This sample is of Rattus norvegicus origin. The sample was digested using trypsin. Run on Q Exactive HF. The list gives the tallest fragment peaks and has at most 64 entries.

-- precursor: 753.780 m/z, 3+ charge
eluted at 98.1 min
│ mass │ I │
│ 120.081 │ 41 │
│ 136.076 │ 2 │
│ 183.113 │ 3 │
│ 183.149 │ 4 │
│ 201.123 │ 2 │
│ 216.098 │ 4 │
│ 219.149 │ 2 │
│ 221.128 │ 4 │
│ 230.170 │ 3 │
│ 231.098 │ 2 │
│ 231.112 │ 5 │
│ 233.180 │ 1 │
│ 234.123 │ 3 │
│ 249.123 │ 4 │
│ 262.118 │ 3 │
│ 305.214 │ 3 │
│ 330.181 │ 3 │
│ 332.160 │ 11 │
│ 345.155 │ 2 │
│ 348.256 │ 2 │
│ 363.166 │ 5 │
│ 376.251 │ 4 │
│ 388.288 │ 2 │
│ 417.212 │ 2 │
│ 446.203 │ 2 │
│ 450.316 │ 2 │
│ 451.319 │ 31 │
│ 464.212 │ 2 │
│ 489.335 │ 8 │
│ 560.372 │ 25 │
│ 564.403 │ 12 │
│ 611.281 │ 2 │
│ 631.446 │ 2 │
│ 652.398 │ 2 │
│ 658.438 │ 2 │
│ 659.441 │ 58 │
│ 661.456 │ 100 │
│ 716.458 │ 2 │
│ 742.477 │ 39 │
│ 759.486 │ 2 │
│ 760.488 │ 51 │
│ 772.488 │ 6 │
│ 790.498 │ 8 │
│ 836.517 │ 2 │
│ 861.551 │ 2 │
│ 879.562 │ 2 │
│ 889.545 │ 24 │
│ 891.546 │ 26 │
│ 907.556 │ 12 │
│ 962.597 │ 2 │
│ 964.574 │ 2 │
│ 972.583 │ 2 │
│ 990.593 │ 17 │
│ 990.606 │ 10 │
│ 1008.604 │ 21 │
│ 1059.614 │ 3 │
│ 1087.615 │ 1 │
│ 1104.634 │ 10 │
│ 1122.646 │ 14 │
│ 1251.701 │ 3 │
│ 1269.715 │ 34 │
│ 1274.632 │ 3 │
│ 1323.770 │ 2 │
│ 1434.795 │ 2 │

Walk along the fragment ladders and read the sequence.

Precursor neutral mass is 2258.318 Da (m/z 753.780, charge state 3+).

Series: y; read from: C-terminus; start: water plus a proton (19.018):
y1 451.319: +432.301 = K(+304.21)
y2 564.403: +113.084 = L/I
y3 661.456: +97.053 = P
y4 790.498: +129.042 = E
y5 891.546: +101.048 = T
y6 990.606: +99.060 = V
Beyond the last y ion, up to the whole peptide (MH+): 1268.72 = an unread stretch

b series, reading in from the N-terminus, initial value a proton (1.007):
b1 376.251: +375.244 = A with the terminal +304.21
b2 489.335: +113.084 = L/I
b3 560.372: +71.037 = A
b4 659.441: +99.069 = V
b5 760.488: +101.047 = T
b6 907.556: +147.068 = F
b7 1008.604: +101.048 = T
b8 1122.646: +114.042 = N
b9 1269.715: +147.069 = F

Assigned peptide [TMTpro]-ALAVTFTNFVTEPLK[TMTpro], theoretical mass 2258.317 Da. The ladders do not distinguish L from I.

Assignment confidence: high, 99%
Marked peaks:
m/z 120.081: imm. F
m/z 183.113: int VT-H2O
m/z 201.123: int VT
m/z 216.098: int TN
m/z 221.128: int TF-CO
m/z 231.098: int TE
m/z 231.112: int TF-H2O
m/z 234.123: int NF-CO
m/z 249.123: int TF
m/z 262.118: int NF
m/z 305.214: whole tag
m/z 345.155: int FTN-H2O
m/z 348.256: a1
m/z 363.166: int FTN
m/z 376.251: b1
m/z 451.319: y1
m/z 464.212: int TFTN
m/z 489.335: b2
m/z 560.372: b3
m/z 564.403: y2
m/z 631.446: a4
m/z 659.441: b4
m/z 661.456: y3
m/z 742.477: b5-H2O
m/z 760.488: b5
m/z 772.488: y4-H2O
m/z 790.498: y4
m/z 879.562: a6
m/z 889.545: b6-H2O
m/z 891.546: y5
m/z 907.556: b6
m/z 990.593: b7-H2O
m/z 990.606: y6
m/z 1008.604: b7
m/z 1104.634: b8-H2O
m/z 1122.646: b8
m/z 1251.701: b9-H2O
m/z 1269.715: b9